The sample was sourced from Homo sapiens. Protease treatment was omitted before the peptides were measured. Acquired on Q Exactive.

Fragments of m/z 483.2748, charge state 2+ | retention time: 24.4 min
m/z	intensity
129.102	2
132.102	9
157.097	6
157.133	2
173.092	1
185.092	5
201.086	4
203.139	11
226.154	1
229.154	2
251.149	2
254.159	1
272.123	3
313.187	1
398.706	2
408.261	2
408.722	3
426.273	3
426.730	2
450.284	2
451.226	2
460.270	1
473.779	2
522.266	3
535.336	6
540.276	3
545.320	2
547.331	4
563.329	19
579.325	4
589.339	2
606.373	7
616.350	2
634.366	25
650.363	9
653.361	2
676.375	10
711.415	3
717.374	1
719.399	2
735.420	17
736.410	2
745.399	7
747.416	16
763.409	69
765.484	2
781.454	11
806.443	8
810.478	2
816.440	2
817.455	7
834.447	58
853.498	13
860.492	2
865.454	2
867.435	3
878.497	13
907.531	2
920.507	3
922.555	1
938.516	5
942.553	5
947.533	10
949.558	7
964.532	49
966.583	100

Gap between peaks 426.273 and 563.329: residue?
The observed gap, 137.056, agrees with the residue mass of histidine (H), 137.059.

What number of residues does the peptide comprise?
It has 9 residues.

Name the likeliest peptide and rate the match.
SPKLHAEAI
Assignment confidence: 99%

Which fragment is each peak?
132.102 (y_1), 157.097 (a_2), 173.092 (internal AE-CO), 185.092 (b_2), 201.086 (internal AE), 203.139 (y_2), 226.154 (internal PK), 251.149 (internal LH), 272.123 (internal AEA), 313.187 (b_3), 408.261 (b_4-H2O), 408.722 (b_8-H2O++), 426.273 (b_4), 450.284 (internal KLHA), 522.266 (y_5-H2O), 535.336 (a_5), 540.276 (y_5), 545.320 (b_5-H2O), 547.331 (internal PKLHA), 563.329 (b_5), 606.373 (a_6), 616.350 (b_6-H2O), 634.366 (b_6), 653.361 (y_6), 676.375 (internal PKLHAE), 745.399 (b_7-H2O), 763.409 (b_7), 781.454 (y_7), 816.440 (b_8-H2O), 834.447 (b_8), 860.492 (y_8-H2O)

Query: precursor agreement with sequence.
The computed m/z is 483.2744; the error is therefore +0.9 ppm.

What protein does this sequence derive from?
Large ribosomal subunit protein mL40 (MRPL40, Q9NQ50), residues 154 to 162.

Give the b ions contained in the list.
b2, b3, b4, b5, b6, b7 and b8.